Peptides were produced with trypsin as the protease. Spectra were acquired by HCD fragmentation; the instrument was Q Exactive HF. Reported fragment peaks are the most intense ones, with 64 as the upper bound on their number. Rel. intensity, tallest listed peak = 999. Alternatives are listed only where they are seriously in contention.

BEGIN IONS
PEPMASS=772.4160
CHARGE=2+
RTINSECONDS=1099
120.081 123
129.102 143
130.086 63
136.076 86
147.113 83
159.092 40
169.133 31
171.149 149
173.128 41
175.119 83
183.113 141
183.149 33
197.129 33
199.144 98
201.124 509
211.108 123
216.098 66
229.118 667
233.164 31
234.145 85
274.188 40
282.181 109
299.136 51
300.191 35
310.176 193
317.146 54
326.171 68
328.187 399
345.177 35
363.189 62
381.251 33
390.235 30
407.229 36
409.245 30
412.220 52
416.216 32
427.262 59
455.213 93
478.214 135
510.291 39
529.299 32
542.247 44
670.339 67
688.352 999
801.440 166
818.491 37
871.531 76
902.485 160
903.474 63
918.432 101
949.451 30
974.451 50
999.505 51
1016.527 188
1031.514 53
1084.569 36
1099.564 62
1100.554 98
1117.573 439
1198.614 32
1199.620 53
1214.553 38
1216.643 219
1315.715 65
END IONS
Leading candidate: EVVVTNTLPIDESK
Estimated confidence: 0.99
PTMs: none; Error: +2.2 ppm; Intensity explained: 79%; Cleavages seen: 11 of 13; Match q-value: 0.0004; Measured neutral mass: 1542.817 Da; Stretches of unproven order: E1-V2, P9-I10
Interpreted peaks: 129.102 y1-18, 130.086 y1-17, 147.113 y1, 171.149 internal VV-28, 199.144 internal VV, 201.124 a2, 211.108 b2-18, 216.098 internal TN, 229.118 b2, 234.145 y2, 299.136 internal TNT-18, 300.191 a3, 310.176 b3-18, 317.146 internal TNT, 326.171 internal PID, 328.187 b3, 345.177 y3-18, 363.189 y3, 409.245 b4-18, 416.216 internal VTNT, 455.213 internal PIDE, 478.214 y4, 510.291 b5-18, 542.247 internal PIDES, 670.339 y6-18, 688.352 y6, 801.440 y7, 902.485 y8, 999.505 y9-17, 1016.527 y9, 1099.564 y10-18, 1100.554 y10-17, 1117.573 y10, 1199.620 y11-17, 1216.643 y11, 1315.715 y12